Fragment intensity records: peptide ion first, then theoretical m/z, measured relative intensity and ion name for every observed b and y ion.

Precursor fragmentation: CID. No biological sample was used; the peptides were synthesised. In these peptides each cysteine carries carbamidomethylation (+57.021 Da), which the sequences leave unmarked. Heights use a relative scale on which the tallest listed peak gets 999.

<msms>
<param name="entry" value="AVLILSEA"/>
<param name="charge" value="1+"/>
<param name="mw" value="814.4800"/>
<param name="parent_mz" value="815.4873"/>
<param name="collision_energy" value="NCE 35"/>
<mz>284.197 306.130 397.281 419.214 510.365 532.298 597.397 645.382 726.440</mz>
<intensity>90 10 290 60 400 120 290 90 999</intensity>
<assignment>"b3" "y3" "b4" "y4" "b5" "y5" "b6" "y6" "b7"</assignment>
</msms>

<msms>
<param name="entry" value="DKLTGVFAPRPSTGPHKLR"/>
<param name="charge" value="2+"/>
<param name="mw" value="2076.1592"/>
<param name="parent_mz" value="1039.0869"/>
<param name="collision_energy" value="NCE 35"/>
<mz>614.351 650.410 658.881 707.431 808.479 810.460 832.456 895.511 917.526 952.031 981.573 992.564 1085.610 1245.717 1427.764 1661.876 1903.055</mz>
<intensity>10 20 20 20 10 20 20 30 30 80 999 90 30 20 10 10 30</intensity>
<assignment>"b6" "y5" "y12(2+)" "y6" "y7" "y15(2+)" "b8" "y8" "y17(2+)" "b18(2+)" "y18(2+)" "y9" "b10" "y11" "b14" "b16" "b18"</assignment>
</msms>

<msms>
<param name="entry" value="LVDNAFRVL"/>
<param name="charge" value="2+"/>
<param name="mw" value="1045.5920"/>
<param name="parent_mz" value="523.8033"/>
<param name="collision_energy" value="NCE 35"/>
<mz>213.160 231.170 328.187 360.214 387.271 408.722 417.727 442.230 458.256 467.261 513.267 534.340 605.377 660.335 719.420 816.436 834.447 915.505 933.515</mz>
<intensity>200 80 90 20 230 220 110 70 999 180 200 450 100 80 160 260 819 170 30</intensity>
<assignment>"b2" "y2" "b3" "y6(2+)" "y3" "b7(2+)" "y7(2+)" "b4" "b8(2+)" "y8(2+)" "b5" "y4" "y5" "b6" "y6" "b7" "y7" "b8" "y8"</assignment>
</msms>

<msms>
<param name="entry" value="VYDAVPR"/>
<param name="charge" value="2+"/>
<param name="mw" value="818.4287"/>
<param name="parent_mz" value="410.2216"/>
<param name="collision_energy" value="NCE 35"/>
<mz>263.139 272.172 360.687 371.240 378.166 442.277 449.203 548.271 557.304 720.367</mz>
<intensity>390 110 20 90 130 120 60 60 999 60</intensity>
<assignment>"b2" "y2" "y6(2+)" "y3" "b3" "y4" "b4" "b5" "y5" "y6"</assignment>
</msms>

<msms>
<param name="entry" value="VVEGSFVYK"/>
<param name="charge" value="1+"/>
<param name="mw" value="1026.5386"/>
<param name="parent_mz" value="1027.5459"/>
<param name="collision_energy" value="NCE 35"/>
<mz>310.176 328.187 385.208 409.245 472.240 556.313 619.309 643.345 700.366 718.377 829.409 881.440 928.477</mz>
<intensity>90 60 110 220 120 330 420 120 999 300 490 140 60</intensity>
<assignment>"y2" "b3" "b4" "y3" "b5" "y4" "b6" "y5" "y6" "b7" "y7" "b8" "y8"</assignment>
</msms>

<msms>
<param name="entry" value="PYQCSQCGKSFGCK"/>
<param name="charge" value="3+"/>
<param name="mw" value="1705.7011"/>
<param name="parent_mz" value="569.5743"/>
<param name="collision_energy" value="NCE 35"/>
<mz>261.123 307.143 364.165 389.182 392.195 472.210 511.233 536.239 549.213 555.229 579.755 598.265 636.245 659.771 700.790 723.800 726.360 764.303 780.805 783.382 805.331 924.334 943.412 981.355 1158.503</mz>
<intensity>170 20 50 130 20 70 50 30 70 30 100 160 20 609 10 999 80 40 20 90 779 10 70 10 20</intensity>
<assignment>"b2" "y2" "y3" "b3" "y7(2+)" "y8(2+)" "y4" "y9(2+)" "b4" "b9(2+)" "y10(2+)" "y5" "b5" "y11(2+)" "b12(2+)" "y12(2+)" "y6" "b6" "b13(2+)" "y7" "y13(2+)" "b7" "y8" "b8" "y10"</assignment>
</msms>

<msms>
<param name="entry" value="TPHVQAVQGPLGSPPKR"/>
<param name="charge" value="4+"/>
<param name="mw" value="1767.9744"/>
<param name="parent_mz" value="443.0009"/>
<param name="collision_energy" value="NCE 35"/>
<mz>200.637 282.150 284.508 303.214 317.669 321.190 346.201 367.203 377.732 379.224 400.267 402.903 426.259 431.233 435.235 454.769 459.743 497.319 518.799 524.299 532.295 556.650 563.294 568.333 584.352 603.851 634.331 641.373 733.399 733.891 861.458</mz>
<intensity>30 20 80 80 100 40 140 440 20 80 20 20 260 160 20 709 70 30 999 30 20 40 30 40 20 20 260 20 70 30 10</intensity>
<assignment>"y3(2+)" "b5(2+)" "y8(3+)" "y2" "b6(2+)" "y6(2+)" "y10(3+)" "b7(2+)" "y7(2+)" "y11(3+)" "y3" "y12(3+)" "y8(2+)" "b8(2+)" "b4" "y9(2+)" "b9(2+)" "y4" "y10(2+)" "y15(3+)" "b16(3+)" "y16(3+)" "b5" "y11(2+)" "y5" "y12(2+)" "b6" "y6" "b7" "b15(2+)" "b8"</assignment>
</msms>

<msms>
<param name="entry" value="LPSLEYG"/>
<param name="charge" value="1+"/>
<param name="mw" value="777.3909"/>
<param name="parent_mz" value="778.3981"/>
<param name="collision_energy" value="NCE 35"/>
<mz>239.103 298.176 368.145 411.260 481.229 540.303 568.261 665.314 703.366</mz>
<intensity>20 140 20 140 30 999 20 230 749</intensity>
<assignment>"y2" "b3" "y3" "b4" "y4" "b5" "y5" "y6" "b6"</assignment>
</msms>

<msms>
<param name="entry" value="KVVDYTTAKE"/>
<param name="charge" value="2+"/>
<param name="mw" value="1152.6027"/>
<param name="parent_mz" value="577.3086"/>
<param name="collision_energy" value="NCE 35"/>
<mz>228.171 276.155 327.239 347.193 404.216 414.193 439.735 442.266 448.240 503.782 513.261 549.288 605.329 706.377 712.351 807.425 827.378 878.462 926.447 1006.557 1025.515</mz>
<intensity>81 129 113 81 16 81 32 660 129 210 338 290 161 129 951 161 387 935 999 193 693</intensity>
<assignment>"b2" "y2" "b3" "y3" "b7(2+)" "y7(2+)" "b8(2+)" "b4" "y4" "b9(2+)" "y9(2+)" "y5" "b5" "b6" "y6" "b7" "y7" "b8" "y8" "b9" "y9"</assignment>
</msms>